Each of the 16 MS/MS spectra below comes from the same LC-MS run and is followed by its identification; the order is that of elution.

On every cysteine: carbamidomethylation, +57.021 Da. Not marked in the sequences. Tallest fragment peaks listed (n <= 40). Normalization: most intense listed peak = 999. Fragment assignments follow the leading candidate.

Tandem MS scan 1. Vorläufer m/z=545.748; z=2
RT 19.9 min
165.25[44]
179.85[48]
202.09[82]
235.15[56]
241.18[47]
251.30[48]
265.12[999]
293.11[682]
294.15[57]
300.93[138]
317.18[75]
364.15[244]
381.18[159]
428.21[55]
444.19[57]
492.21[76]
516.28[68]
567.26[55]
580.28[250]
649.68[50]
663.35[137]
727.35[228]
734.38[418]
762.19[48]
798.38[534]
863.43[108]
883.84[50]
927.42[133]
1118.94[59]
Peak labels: a2 at 265.12, b2 at 293.11, y7 at 798.38, y7-CH4SO at 734.38, y5 at 580.28, b3 at 364.15, y6 at 727.35, y3 at 381.18, y6-CH4SO at 663.35, y8 at 927.42, y8-CH4SO at 863.43, y4-NH3 at 492.21, y3-CH4SO at 317.18, y5-CH4SO at 516.28, y2 at 294.15
Putative peptide: YEAFAQSM(ox)K
Reliability: 99%
Next best: none
Observed mass: 1089.481 Da

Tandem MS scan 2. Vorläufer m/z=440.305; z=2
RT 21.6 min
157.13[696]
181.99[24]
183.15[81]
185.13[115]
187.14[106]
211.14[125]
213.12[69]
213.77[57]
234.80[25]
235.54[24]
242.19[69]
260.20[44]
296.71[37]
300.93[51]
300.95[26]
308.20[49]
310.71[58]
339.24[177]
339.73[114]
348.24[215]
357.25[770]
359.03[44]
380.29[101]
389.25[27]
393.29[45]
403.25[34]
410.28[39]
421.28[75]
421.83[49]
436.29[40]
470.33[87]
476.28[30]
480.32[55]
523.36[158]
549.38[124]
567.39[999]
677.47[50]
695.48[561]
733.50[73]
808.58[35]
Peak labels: y5 at 567.39, y3 at 357.25, a2 at 157.13, y6 at 695.48, y6(2+) at 348.24, y3-H2O at 339.24, b5 at 523.36, PL internal at 211.14, b2 at 185.13, y6-NH3(2+) at 339.73, y4 at 470.33, PL-CO internal at 183.15, PLPL internal at 421.28, b7 at 733.50, y2-H2O at 242.19, b6(2+) at 310.71, PLP internal at 308.20, y2 at 260.20, KPLP internal at 436.29, b4 at 410.28
Putative peptide: AIKPLPLK
Reliability: 99%
Next best: none
Observed mass: 878.595 Da

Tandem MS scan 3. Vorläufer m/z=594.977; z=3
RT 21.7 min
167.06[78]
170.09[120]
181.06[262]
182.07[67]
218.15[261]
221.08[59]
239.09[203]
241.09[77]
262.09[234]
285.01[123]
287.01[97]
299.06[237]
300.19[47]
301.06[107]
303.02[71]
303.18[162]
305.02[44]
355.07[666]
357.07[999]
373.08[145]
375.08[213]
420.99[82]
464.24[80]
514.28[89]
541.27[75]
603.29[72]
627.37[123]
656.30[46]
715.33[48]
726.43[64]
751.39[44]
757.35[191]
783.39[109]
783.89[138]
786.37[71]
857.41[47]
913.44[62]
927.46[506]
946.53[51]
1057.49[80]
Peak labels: y2 at 218.15, y7 at 757.35, b15(2+) M+1 at 783.89, b5 at 627.37, b15(2+) at 783.39, b4 at 514.28, y11 at 1057.49, y5 at 541.27, b6 at 726.43, y9 at 913.44, y6 at 656.30
Putative peptide: RPM(ox)IIVGSGVTDHADAK
Reliability: 99%
Next best: none
Observed mass: 1781.909 Da

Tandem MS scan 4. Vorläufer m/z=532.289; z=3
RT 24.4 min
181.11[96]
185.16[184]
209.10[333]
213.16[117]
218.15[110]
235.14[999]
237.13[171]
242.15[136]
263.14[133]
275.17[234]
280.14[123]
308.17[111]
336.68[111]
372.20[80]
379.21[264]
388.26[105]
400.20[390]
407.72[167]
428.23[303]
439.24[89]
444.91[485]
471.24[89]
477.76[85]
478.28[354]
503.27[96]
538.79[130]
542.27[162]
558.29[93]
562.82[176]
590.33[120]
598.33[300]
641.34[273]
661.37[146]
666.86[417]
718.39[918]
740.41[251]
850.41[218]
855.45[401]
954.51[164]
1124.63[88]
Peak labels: a2 at 235.14, y8 at 718.39, y14(3+) at 444.91, y14(2+) at 666.86, y9 at 855.45, b3 at 400.20, HA internal at 209.10, y9(2+) at 428.23, y13(2+) at 598.33, b6 at 641.34, VHAA internal at 379.21, b7 at 740.41, y3 at 275.17, y12(2+) at 562.82, VH internal at 237.13, y10 at 954.51, b5 at 542.27, y7 at 661.37, AAV internal at 242.15, b2 at 263.14, b11(2+) at 538.79, HAA internal at 280.14, y6 at 590.33, VHA internal at 308.17, y2 at 218.15, y4 at 388.26, HA-CO internal at 181.11, b10(2+) at 503.27, b8(2+) at 439.24, b4 at 471.24, y12 at 1124.63, y10(2+) at 477.76, a3 at 372.20
Putative peptide: YVHAAVVHGAAMLGAK
Reliability: 99%
Next best: none
Observed mass: 1593.845 Da

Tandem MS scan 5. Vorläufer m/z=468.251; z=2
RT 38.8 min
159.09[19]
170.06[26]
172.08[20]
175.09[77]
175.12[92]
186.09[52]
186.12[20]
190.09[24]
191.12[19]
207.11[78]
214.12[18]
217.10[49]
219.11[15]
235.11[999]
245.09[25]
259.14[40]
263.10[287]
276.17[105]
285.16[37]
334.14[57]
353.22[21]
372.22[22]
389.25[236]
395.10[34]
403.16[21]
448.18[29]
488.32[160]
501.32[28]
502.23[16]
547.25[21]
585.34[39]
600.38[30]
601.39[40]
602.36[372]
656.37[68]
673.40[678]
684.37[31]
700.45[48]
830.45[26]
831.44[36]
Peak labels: a2 at 235.11, y6 at 673.40, y5 at 602.36, b2 at 263.10, y3 at 389.25, y4 at 488.32, y2 at 276.17, y1 at 175.12, y6-NH3 at 656.37, b3 at 334.14, AN internal at 186.09, y2-NH3 at 259.14, y5-NH3 at 585.34, ANV internal at 285.16, b4 at 448.18, b2-H2O at 245.09, y3-NH3 at 372.22, b5 at 547.25, NV-CO internal at 186.12, FA-CO internal at 191.12, NV internal at 214.12, FA internal at 219.11
Putative peptide: DFANVITR
Reliability: 99%
Next best: none
Observed mass: 934.487 Da

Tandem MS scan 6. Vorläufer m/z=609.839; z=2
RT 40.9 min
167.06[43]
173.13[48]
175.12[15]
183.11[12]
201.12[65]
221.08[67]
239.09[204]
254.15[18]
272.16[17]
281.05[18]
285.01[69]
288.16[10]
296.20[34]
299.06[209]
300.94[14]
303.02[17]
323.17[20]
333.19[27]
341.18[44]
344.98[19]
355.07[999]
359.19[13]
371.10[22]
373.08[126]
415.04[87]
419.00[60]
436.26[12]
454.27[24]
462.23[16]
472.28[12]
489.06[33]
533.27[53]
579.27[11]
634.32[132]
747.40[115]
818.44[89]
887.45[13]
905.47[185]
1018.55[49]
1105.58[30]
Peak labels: y9 at 905.47, y6 at 634.32, y7 at 747.40, y8 at 818.44, b2 at 201.12, y5 at 533.27, y10 at 1018.55, a2 at 173.13, b3-H2O at 296.20, y11 at 1105.58, y3 at 333.19, b5-H2O at 454.27, ISA-H2O internal at 254.15, ISA internal at 272.16, y4 at 462.23, y1 at 175.12, SISA internal at 359.19, y9-H2O at 887.45, b2-H2O at 183.11, b5 at 472.28, SIS internal at 288.16
Putative peptide: LSISALTAEGTR
Reliability: 99%
Next best: none
Observed mass: 1217.663 Da

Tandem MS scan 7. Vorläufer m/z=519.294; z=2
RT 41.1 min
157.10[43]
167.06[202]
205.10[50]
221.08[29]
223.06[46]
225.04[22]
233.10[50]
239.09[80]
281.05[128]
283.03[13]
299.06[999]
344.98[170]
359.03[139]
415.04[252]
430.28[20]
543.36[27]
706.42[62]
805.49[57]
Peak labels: y6 at 706.42, y7 at 805.49, b2 at 233.10, a2 at 205.10, y5 at 543.36, y4 at 430.28
Putative peptide: TMVYIIAAR
Reliability: 90%
Next best: none
Observed mass: 1036.573 Da

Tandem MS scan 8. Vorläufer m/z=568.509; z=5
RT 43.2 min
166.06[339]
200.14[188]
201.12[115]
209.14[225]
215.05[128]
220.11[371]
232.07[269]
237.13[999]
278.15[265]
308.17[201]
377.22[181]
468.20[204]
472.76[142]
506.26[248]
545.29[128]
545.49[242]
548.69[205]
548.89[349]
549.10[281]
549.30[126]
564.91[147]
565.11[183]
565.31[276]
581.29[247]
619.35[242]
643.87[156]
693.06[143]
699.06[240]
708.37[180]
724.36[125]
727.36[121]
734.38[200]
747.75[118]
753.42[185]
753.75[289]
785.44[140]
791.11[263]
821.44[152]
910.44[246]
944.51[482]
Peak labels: b2 at 237.13, y8 at 944.51, y23(5+) M+1 at 548.89, y19(3+) M+1 at 753.75, y23(5+) M+2 at 549.10, precursor-NH3(5+) M+1 at 565.31, AC internal at 232.07, y2 at 278.15, y20(3+) at 791.11, y4 at 506.26, b5 at 581.29, y5 at 619.35, y18(3+) at 699.06, a2 at 209.14, y23(5+) at 548.69, b4 at 468.20, b3 at 308.17, y6 at 734.38, y19(3+) at 753.42, precursor-NH3(5+) at 565.11, y3 at 377.22, b12(2+) at 708.37, y11(2+) at 643.87, b21(3+) at 821.44, precursor-H2O(5+) at 564.91, y8(2+) at 472.76, y23(5+) M+3 at 549.30
Putative peptide: VHACLYFIRPTGHTLKPLDIEVMK
Reliability: 99%
Next best: none
Observed mass: 2837.509 Da

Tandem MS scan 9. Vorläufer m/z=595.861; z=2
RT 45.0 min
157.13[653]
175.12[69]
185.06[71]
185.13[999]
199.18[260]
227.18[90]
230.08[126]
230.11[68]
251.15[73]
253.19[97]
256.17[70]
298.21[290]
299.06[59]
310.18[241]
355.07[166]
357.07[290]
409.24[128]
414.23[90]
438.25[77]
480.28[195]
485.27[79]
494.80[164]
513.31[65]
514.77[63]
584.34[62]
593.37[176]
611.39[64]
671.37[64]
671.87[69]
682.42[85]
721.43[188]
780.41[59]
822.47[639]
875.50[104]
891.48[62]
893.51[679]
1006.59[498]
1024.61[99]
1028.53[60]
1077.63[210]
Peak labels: b2 at 185.13, y8 at 893.51, a2 at 157.13, y7 at 822.47, y9 at 1006.59, b3 at 298.21, y2 at 310.18, y10 at 1077.63, y4 at 480.28, y6 at 721.43, y5 at 593.37, y9-H2O(2+) at 494.80, y3 at 409.24, y8-H2O at 875.50, LATQ internal at 414.23, y8-H2O(2+) at 438.25, ALA internal at 256.17, TQ internal at 230.11
Putative peptide: LALATQLAVYK
Reliability: 99%
Next best: none
Observed mass: 1189.707 Da

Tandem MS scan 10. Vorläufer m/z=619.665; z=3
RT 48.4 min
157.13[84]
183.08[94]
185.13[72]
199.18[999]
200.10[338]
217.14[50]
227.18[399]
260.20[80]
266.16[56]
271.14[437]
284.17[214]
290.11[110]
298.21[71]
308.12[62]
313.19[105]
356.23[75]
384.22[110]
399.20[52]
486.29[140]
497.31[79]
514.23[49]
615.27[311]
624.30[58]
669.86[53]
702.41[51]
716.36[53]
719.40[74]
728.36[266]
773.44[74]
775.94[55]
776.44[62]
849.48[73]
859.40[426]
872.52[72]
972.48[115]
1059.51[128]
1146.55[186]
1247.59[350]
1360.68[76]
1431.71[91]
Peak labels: a2 at 199.18, AQA internal at 271.14, y7 at 859.40, b2 at 227.18, y11 at 1247.59, y3(2+) at 200.10, y5 at 615.27, y6 at 728.36, y2 at 284.17, y10 at 1146.55, y9 at 1059.51, y8 at 972.48, IAQA internal at 384.22, IAQ internal at 313.19, y13 at 1431.71, IA-CO internal at 157.13, b5 at 497.31, y12 at 1360.68, IA internal at 185.13, b3 at 298.21, y11(2+) at 624.30, y2-H2O at 266.16, y13(2+) at 716.36, y3 at 399.20, y4 at 514.23
Putative peptide: LIAQAITSSIMITDDHK
Reliability: 99%
Next best: none
Observed mass: 1855.973 Da

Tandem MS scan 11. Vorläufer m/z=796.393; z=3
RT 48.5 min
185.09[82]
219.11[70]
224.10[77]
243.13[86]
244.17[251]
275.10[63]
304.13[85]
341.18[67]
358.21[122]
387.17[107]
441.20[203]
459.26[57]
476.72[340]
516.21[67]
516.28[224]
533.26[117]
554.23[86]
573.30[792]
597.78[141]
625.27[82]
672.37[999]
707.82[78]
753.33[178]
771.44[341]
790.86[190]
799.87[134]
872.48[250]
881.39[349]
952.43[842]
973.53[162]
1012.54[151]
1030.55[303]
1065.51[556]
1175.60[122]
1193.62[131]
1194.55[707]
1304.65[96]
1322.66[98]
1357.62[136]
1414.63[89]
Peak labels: y7 at 672.37, b9 at 952.43, y6 at 573.30, b11 at 1194.55, b10 at 1065.51, b8 at 881.39, y8 at 771.44, b9(2+) at 476.72, y11 at 1030.55, y2 at 244.17, y9 at 872.48, y5 at 516.28, b8(2+) at 441.20, b7 at 753.33, y10 at 973.53, y11-H2O at 1012.54, b11(2+) at 597.78, b12 at 1357.62, b15-H2O(2+) at 799.87, y12 at 1193.62, y12-H2O at 1175.60, y3 at 358.21, b10(2+) at 533.26, y13 at 1322.66, y13-H2O at 1304.65, b13 at 1414.63, b5 at 554.23, IE internal at 243.13, b6 at 625.27, b13(2+) at 707.82, y3-NH3 at 341.18, y4 at 459.26
Putative peptide: (pyro)-QGTFHAQQAIEYGTTVVGGTNPK
Reliability: 99%
Next best: none
Observed mass: 2386.157 Da

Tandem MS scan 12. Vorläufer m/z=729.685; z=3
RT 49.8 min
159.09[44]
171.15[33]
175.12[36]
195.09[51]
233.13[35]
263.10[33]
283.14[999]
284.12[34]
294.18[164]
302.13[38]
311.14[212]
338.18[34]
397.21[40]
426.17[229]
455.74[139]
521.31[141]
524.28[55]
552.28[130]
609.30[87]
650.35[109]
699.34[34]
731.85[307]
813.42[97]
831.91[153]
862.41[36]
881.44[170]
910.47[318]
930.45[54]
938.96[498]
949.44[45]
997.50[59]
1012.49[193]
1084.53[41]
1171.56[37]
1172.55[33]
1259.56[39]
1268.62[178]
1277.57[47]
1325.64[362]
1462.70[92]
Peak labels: a2 at 283.14, y18(2+) at 938.96, y13 at 1325.64, y8 at 910.47, y14(2+) at 731.85, b3 at 426.17, b2 at 311.14, y19(2+) at 1012.49, y12 at 1268.62, y17(2+) at 881.44, y2 at 294.18, y16(2+) at 831.91, y5 at 521.31, y8(2+) at 455.74, y6 at 650.35, y7 at 813.42, y14 at 1462.70, y9 at 997.50, y18-NH3(2+) at 930.45, HG internal at 195.09, b12 at 1277.57, y10 at 1084.53, b12-H2O at 1259.56, DVS internal at 302.13, y11 at 1171.56, b7 at 862.41, DVS-H2O internal at 284.12, SIH internal at 338.18, FD internal at 263.10
Putative peptide: YFDVSIHGPSSSPYEGGIFK
Reliability: 99%
Next best: none
Observed mass: 2186.033 Da

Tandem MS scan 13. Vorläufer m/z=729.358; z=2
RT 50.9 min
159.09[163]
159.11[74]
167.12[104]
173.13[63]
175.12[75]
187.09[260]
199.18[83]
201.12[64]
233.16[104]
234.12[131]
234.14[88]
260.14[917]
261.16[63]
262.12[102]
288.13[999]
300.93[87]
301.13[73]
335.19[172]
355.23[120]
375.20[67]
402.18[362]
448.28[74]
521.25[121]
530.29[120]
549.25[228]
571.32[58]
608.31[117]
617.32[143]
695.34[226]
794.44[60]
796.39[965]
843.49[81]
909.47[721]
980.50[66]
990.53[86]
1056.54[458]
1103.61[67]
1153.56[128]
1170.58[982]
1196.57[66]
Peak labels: b2 at 288.13, y10 at 1170.58, y7 at 796.39, a2 at 260.14, y8 at 909.47, y9 at 1056.54, b3 at 402.18, b4 at 549.25, y6 at 695.34, y3 at 335.19, immonium W at 159.09, NF-CO internal at 234.12, y10-NH3 at 1153.56, a4 at 521.25, y5 at 608.31, FI-CO internal at 233.16, NF internal at 262.12, y2 at 234.14, y4 at 448.28, WN internal at 301.13, NFI internal at 375.20, FI internal at 261.16
Putative peptide: TWNFITSCITSK
Reliability: 99%
Next best: none
Observed mass: 1456.701 Da

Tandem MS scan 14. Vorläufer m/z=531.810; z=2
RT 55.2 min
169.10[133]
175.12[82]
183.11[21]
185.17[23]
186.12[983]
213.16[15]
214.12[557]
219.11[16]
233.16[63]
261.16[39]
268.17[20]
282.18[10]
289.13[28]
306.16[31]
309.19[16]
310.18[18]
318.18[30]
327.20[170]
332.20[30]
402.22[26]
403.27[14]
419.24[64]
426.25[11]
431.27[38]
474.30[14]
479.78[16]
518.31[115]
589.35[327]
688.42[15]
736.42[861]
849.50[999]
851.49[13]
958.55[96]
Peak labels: y7 at 849.50, a2 at 186.12, y6 at 736.42, b2 at 214.12, y5 at 589.35, b3 at 327.20, y4 at 518.31, y1 at 175.12, y3 at 419.24, IF-CO internal at 233.16, IF internal at 261.16, VIFA internal at 431.27, y2 at 306.16, IFA internal at 332.20, FAV internal at 318.18, y2-NH3 at 289.13, y3-NH3 at 402.22, VI-CO internal at 185.17, b3-NH3 at 310.18, b3-H2O at 309.19, FA internal at 219.11, VI internal at 213.16
Putative peptide: NVIFAVIMR
Reliability: 99%
Next best: none
Observed mass: 1061.605 Da

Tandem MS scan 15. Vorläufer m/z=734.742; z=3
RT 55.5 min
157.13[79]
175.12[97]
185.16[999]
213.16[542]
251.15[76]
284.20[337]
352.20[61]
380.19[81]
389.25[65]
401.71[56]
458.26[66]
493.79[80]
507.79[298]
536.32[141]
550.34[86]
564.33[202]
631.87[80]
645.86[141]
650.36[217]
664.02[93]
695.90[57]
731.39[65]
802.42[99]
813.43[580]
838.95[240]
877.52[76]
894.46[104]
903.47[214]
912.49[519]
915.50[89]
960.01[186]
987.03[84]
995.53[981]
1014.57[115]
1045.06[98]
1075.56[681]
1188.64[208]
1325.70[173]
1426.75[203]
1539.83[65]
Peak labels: a2 at 185.16, y16(2+) at 995.53, y8 at 1075.56, y6 at 813.43, b2 at 213.16, y7 at 912.49, b3 at 284.20, b9(2+) at 507.79, y13(2+) at 838.95, y5 at 650.36, y14(2+) at 903.47, y9 at 1188.64, y11 at 1426.75, b10(2+) at 564.33, y15(2+) at 960.01, y10 at 1325.70, y4 at 536.32, b11(2+) at 645.86, b9 at 1014.57, y14-H2O(2+) at 894.46, y17(2+) at 1045.06, y1 at 175.12, y16(3+) at 664.02, y16-NH3(2+) at 987.03, IEH internal at 380.19, HL internal at 251.15, b8 at 877.52, y12 at 1539.83, y3 at 389.25, HLT internal at 352.20
Putative peptide: LVAIEHLTHLYVYNFITR
Reliability: 99%
Next best: none
Observed mass: 2201.204 Da

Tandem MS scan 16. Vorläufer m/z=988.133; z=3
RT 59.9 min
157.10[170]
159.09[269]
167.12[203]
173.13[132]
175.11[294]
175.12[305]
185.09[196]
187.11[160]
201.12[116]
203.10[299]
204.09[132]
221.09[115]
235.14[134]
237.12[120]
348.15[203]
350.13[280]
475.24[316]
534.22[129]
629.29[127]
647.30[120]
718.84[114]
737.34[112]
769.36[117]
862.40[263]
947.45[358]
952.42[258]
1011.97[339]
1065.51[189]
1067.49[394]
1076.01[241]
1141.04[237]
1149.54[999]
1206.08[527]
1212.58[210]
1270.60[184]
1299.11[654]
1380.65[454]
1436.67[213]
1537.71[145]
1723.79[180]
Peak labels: y18(2+) at 1149.54, y21(2+) at 1299.11, y19(2+) at 1206.08, y22(2+) at 1380.65, y17-NH3(2+) at 1067.49, y15(2+) at 947.45, y16(2+) at 1011.97, y3 at 475.24, y1 at 175.12, b2 at 203.10, a2 at 175.11, YGE internal at 350.13, immonium W at 159.09, y13(2+) at 862.40, y7 at 952.42, y17(2+) at 1076.01, y11 at 1436.67, y9 at 1212.58, b3-H2O at 348.15, b2-H2O at 185.09, y8 at 1065.51, y20(2+) at 1270.60, y13 at 1723.79, y12 at 1537.71, b5-H2O at 534.22, b6-H2O at 647.30, y12(2+) at 769.36, YG internal at 221.09, y11(2+) at 718.84, y5 at 737.34
Putative peptide: TTYGELFQEGIWTHSFLNTFDYHR
Reliability: 99%
Next best: none
Observed mass: 2961.377 Da

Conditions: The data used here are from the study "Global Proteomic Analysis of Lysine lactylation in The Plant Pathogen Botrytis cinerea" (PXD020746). Mycelia grown in YEPD, lysed in urea buffer, TCA/acetone precipitated, trypsin digested, high-pH reverse-phase fractionated, anti-lactyllysine immunoaffinity enriched; nanoLC C18 reversed-phase, Q Exactive Orbitrap data-dependent MS/MS. enzyme=trypsin. MS2 spectra: HCD, acquired on Q Exactive HF.